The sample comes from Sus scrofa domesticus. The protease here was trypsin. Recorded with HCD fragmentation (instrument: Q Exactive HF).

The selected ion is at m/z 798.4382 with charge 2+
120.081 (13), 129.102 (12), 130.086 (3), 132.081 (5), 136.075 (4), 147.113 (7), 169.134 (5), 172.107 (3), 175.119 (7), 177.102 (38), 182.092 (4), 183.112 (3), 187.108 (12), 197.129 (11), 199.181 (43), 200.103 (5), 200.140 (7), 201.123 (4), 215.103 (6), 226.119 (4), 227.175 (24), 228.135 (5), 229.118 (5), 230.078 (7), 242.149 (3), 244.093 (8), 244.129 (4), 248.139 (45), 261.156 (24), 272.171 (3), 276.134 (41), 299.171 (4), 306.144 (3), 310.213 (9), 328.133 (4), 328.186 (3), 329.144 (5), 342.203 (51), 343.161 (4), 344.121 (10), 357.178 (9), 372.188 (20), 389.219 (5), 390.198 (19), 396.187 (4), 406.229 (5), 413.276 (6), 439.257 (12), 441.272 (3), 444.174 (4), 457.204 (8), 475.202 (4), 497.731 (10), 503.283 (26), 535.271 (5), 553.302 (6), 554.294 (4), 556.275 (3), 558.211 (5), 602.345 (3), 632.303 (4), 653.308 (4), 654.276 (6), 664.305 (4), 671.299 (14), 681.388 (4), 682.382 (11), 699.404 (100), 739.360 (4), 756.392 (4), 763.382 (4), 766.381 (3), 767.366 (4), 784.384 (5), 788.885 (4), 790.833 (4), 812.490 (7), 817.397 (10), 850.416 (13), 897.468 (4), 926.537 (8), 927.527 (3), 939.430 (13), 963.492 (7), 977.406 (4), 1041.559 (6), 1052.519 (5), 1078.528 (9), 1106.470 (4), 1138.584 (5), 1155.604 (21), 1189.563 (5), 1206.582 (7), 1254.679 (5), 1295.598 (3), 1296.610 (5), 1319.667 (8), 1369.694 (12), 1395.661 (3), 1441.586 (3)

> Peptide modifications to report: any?
No, there is none to report.

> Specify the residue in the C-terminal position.
Lysine, symbol K.

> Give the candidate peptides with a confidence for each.
ILDVNDNIPVIENK (0.99)

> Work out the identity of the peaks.
| m/z | ion |
|---|---|
| 147.113 | y1 |
| 261.156 | y2 |
| 390.198 | y3 |
| 503.283 | y4 |
| 602.345 | y5 |
| 699.404 | y6 |
| 812.490 | y7 |
| 926.537 | y8 |
| 1041.559 | y9 |
| 1155.604 | y10 |
| 1254.679 | y11 |
| 1369.694 | y12 |
| 227.175 | b2 |
| 342.203 | b3 |
| 441.272 | b4 |
| 784.384 | b7 |
| 897.468 | b8 |
| 129.102 | y1-H2O |
| 130.086 | y1-NH3 |
| 244.129 | y2-NH3 |
| 372.188 | y3-H2O |
| 681.388 | y6-H2O |
| 682.382 | y6-NH3 |
| 1138.584 | y10-NH3 |
| 653.308 | b6-NH3 |
| 766.381 | b7-H2O |
| 767.366 | b7-NH3 |
| 199.181 | a2 |
| 413.276 | a4 |
| 756.392 | a7 |
| 169.134 | PV-CO internal |
| 187.108 | DV-CO internal |
| 197.129 | PV internal |
| 200.140 | NI-CO internal |
| 201.123 | LD-CO internal |
| 215.103 | DV internal |
| 228.135 | NI internal |
| 229.118 | LD internal |
| 230.078 | ND internal |
| 244.093 | EN internal |
| 310.213 | IPV internal |
| 328.186 | LDV internal |
| 329.144 | DVN internal |
| 343.161 | DNI internal |
| 344.121 | NDN internal |
| 357.178 | IEN internal |
| 439.257 | PVIE internal |
| 444.174 | DVND internal |
| 457.204 | NDNI internal |
| 553.302 | PVIEN internal |

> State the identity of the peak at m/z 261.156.
The peak at m/z 261.156 is assigned to y2, which represents the last 2 residues (NK), charge 1+.

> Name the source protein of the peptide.
Cadherin domain-containing protein (A0A8D0QMC6), residues 268 to 281; it is shared, with other genes numbering 26.

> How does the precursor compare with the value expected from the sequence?
The m/z should be 798.4356 in theory, so the error is +3.3 ppm.